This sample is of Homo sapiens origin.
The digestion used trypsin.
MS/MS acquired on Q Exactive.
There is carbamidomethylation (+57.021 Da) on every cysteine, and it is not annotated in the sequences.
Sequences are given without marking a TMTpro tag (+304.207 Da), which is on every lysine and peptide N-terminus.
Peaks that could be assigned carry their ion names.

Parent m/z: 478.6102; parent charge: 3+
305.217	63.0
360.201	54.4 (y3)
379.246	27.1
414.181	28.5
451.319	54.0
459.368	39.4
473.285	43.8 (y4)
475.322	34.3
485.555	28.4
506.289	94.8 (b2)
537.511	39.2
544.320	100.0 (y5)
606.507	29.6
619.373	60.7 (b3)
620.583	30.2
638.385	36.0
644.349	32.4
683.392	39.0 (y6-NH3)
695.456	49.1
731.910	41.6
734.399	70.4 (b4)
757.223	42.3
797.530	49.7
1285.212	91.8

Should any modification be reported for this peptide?
Negative.

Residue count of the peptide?
10 residues.

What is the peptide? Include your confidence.
SNLDRALGRQ
Conf.: very high, 99%
Runners-up: none

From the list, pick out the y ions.
y3, y4 and y5.